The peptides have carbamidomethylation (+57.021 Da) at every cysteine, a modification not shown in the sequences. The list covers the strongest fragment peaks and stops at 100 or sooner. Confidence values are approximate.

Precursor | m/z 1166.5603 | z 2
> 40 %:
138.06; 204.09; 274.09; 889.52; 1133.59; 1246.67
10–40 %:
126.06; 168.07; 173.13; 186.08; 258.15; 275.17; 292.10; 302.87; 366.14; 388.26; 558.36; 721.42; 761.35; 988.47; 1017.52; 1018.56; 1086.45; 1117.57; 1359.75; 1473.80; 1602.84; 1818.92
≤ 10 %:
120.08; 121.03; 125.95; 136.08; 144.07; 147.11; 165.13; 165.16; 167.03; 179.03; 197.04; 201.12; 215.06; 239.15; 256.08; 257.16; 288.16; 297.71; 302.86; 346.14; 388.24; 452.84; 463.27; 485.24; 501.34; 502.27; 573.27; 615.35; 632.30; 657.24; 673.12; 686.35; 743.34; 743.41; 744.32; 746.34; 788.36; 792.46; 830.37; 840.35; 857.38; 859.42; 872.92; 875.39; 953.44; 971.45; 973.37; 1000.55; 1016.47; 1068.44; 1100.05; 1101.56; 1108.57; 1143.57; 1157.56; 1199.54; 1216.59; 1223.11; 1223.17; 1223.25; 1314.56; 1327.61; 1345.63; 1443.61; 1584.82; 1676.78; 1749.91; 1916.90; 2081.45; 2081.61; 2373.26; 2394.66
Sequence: SLSQS(ph)FENLLDEPAYGLIQK
Assignment confidence: 0.99
Theoretical neutral mass: 2331.1036 Da; Precursor error: +1.1 ppm; Intensity explained: 60%; Neutral mass: 2331.106 Da; Stretches of unproven order: S1-L2
Ions assigned: {"120.08": "imm. F", "136.08": "imm. Y", "147.11": "y1", "173.13": "a2", "201.12": "b2", "257.16": "y2-H2O", "258.15": "y2-NH3", "275.17": "y2", "288.16": "b3", "388.26": "y3", "485.24": "b5-H3PO4", "501.34": "y4", "502.27": "internal PAYGL", "558.36": "y5", "615.35": "internal PAYGLI", "632.30": "b6-H3PO4", "721.42": "y6", "761.35": "b7-H3PO4", "792.46": "y7", "875.39": "b8-H3PO4", "889.52": "y8", "973.37": "b8", "988.47": "b9-H3PO4", "1000.55": "y9-H2O", "1017.52": "y18-H3PO4++", "1018.56": "y9", "1068.44": "b9-H2O", "1086.45": "b9", "1101.56": "b10-H3PO4", "1117.57": "p-H3PO4++", "1133.59": "y10", "1157.56": "p-H2O++", "1199.54": "b10", "1216.59": "b11-H3PO4", "1246.67": "y11", "1314.56": "b11", "1345.63": "b12-H3PO4", "1359.75": "y12", "1443.61": "b12", "1473.80": "y13", "1584.82": "y14-H2O", "1602.84": "y14", "1676.78": "b15-H3PO4", "1749.91": "y15", "1818.92": "y16-H3PO4", "1916.90": "y16"}

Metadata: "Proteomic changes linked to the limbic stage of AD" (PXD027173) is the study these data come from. Taxon: Homo sapiens. Conditions of this sample: material: brain tissue, entorhinal cortex; clinical group: Alzheimer's disease (Braak stage III-IV); extract: Fe(III)-IMAC phosphopeptide enrichment. Peptides were generated by digestion with trypsin. Fragmentation: HCD; instrument: Q Exactive HF.